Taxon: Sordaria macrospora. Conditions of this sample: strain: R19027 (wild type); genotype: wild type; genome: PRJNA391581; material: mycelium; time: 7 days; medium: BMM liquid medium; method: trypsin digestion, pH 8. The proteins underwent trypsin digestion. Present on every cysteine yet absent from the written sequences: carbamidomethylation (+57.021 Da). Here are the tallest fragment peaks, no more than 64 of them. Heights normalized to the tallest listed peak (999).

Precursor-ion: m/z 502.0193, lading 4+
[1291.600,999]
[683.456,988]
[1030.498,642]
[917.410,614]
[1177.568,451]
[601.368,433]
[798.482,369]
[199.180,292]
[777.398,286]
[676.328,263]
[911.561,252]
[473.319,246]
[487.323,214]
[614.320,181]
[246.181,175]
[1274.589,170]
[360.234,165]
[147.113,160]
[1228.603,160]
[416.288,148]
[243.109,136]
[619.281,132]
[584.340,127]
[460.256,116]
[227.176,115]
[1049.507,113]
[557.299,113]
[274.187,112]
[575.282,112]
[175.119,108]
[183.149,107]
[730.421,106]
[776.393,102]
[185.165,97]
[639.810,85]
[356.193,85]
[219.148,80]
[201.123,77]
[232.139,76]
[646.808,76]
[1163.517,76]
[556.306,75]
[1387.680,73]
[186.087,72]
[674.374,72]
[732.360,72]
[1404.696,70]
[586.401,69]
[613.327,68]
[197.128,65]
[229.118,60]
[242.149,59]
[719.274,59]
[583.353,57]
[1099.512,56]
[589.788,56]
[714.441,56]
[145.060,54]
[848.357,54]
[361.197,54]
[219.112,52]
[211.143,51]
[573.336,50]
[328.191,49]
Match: KPGM(+15.99)TRDDLFNINAGIVK
Reliability: 99%
Modified residues: oxidation on M4 | Precursor error: +0.9 ppm | Explained intensity: 45% | Backbone bonds with an ion: 9 of 17 | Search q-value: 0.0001 | Protein match: Malate dehydrogenase (SMACR_07106, A0A8S8ZPP0) | Species: Sordaria macrospora | Order not fixed by the main ion series: K1-D8, G15-I16
Peaks accounted for:
147.113	y1
246.181	y2
416.288	y4
487.323	y5
601.368	y6
714.441	y7
917.410	b8
1030.498	b9
1177.568	b10
1291.600	b11
1404.696	b12
584.340	y6-17
1274.589	b11-17
1387.680	b12-17
186.087	int(NA)
201.123	int(DL-28)
229.118	int(DL)
242.149	int(AGI)
243.109	int(NAG)
356.193	int(INAG)
Probably mixed in: GSNNM(+15.99)KEAFVIDPLIGKR, charge 4, m/z 502.02; its peaks: b2 145.060, y1 175.119, y3 360.234, y4 473.319, y5 586.401, y6 683.456, y7 798.482, b8 848.357, y8 911.561